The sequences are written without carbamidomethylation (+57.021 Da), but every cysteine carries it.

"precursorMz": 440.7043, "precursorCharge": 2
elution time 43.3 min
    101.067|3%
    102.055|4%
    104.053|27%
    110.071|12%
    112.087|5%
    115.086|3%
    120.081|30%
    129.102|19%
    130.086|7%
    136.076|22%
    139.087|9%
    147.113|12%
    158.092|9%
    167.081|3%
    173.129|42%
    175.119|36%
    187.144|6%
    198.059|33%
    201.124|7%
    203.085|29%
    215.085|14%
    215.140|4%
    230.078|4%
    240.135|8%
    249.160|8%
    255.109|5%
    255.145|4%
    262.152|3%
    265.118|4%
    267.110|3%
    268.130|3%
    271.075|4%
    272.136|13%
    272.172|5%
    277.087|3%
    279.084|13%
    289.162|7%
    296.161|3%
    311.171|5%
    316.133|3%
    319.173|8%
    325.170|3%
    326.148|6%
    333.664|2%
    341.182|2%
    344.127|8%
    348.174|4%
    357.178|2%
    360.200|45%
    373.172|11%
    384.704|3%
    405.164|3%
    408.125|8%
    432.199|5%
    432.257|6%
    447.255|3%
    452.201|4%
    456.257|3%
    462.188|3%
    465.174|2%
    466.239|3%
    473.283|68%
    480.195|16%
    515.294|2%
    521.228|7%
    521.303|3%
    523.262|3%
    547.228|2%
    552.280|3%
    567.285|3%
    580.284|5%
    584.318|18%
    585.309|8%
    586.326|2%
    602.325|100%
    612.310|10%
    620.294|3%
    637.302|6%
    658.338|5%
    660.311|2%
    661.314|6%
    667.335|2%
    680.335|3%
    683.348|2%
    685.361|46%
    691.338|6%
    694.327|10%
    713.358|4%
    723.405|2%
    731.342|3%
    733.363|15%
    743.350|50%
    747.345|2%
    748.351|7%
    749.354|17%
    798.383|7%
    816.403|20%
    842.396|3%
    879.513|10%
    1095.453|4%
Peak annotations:
  175.119 y1
  289.162 y2
  360.200 y3
  473.283 y4
  602.325 y5
  733.363 y6
  279.084 b2
  408.125 b3
  158.092 y1-NH3
  272.136 y2-NH3
  456.257 y4-NH3
  584.318 y5-H2O
  215.085 b2-CH4SO
  344.127 b3-CH4SO
  102.055 imm. E
  104.053 imm. M
  112.087 imm. R-NH3
Ranked matches:
* M[+15.9949]MEIANR | 60%
* MM[+15.9949]EIANR | 35%
The fragments leave the site open.
Protein: Uncharacterized protein (g.14412, A0A1B6EI83) | Precursor neutral mass: 879.394 Da
Probable co-eluting peptide: MSLDCPR, charge 2, m/z 439.70; its peaks: y2 272.172, y3 432.199, y4 547.228, y5 660.311, y6 747.345

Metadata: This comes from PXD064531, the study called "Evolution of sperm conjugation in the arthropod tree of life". Recorded for this sample: organism: Cuerna striata; material: spermatostyles (pooled from several males); extract: SDS-PAGE gel slice, in-gel tryptic digest; fraction: gel slice 4. Proteolysis was carried out with trypsin. The measurements were made on Orbitrap Fusion Lumos.